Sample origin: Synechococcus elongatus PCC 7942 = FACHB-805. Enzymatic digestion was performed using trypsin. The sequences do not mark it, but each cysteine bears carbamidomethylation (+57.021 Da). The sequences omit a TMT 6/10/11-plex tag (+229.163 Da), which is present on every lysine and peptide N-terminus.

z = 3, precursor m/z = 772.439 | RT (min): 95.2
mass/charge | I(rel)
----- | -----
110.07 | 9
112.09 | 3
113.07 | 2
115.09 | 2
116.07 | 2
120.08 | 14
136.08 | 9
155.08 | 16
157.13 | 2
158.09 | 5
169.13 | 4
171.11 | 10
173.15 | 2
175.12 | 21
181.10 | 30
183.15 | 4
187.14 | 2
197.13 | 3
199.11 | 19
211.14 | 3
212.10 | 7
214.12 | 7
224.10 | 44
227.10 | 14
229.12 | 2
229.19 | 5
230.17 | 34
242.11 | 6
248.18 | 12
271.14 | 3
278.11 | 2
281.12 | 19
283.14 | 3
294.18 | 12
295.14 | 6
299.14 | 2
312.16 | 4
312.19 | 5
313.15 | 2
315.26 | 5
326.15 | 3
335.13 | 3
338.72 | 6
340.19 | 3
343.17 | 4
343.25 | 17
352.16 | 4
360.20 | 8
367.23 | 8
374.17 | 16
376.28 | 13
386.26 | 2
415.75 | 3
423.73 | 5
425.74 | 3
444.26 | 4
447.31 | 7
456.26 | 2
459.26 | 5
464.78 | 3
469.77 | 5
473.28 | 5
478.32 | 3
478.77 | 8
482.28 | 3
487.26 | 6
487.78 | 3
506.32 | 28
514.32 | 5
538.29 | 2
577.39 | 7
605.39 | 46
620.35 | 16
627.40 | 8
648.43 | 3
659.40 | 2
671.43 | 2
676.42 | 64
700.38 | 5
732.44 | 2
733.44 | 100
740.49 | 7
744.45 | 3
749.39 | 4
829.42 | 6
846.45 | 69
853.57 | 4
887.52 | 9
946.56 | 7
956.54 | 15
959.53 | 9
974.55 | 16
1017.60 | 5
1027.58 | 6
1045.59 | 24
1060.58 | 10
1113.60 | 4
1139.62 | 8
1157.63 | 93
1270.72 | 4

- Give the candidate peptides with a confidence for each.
  #1 LYVAGPGSALPTLPEFLGQR [0.99]

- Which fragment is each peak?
  112.09 → imm(R-NH3)
120.08 → imm(F)
136.08 → imm(Y)
155.08 → GP internal
158.09 → y1-NH3
171.11 → VA internal
175.12 → y1
181.10 → PT-H2O internal
183.15 → LP-CO internal
199.11 → PT internal
211.14 → LP internal
212.10 → GPG internal
224.10 → PGS-H2O internal
227.10 → PE internal
230.17 → tag ion
242.11 → PGS internal
283.14 → AGPG internal
294.18 → LPT-H2O internal
299.14 → GPGS internal
312.19 → LPT internal
313.15 → PGSA internal
315.26 → a1
340.19 → LPE internal
343.17 → y3-NH3
343.25 → b1
360.20 → y3
374.17 → PEF internal
423.73 → y7²⁺
456.26 → y4-NH3
473.28 → y4
478.32 → a2
487.26 → LPEF internal
506.32 → b2
538.29 → PTLPE internal
577.39 → a3
605.39 → b3
620.35 → y5
648.43 → a4
676.42 → b4
733.44 → b5
749.39 → y6
829.42 → y7-NH3
846.45 → y7
887.52 → b7
946.56 → a8
956.54 → b8-H2O
959.53 → y8
974.55 → b8
1017.60 → a9
1027.58 → b9-H2O
1045.59 → b9
1060.58 → y9
1139.62 → y10-H2O
1157.63 → y10
1270.72 → y11

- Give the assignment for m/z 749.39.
  The peak at m/z 749.39 comes from y6, that is, the last 6 residues (EFLGQR), charge 1+.

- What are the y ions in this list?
  y1, y3, y4, y5, y6, y7, y8, y9, y10 and y11.

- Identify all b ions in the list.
  b1, b2, b3, b4, b5, b7, b8 and b9.

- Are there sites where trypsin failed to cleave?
  None were missed.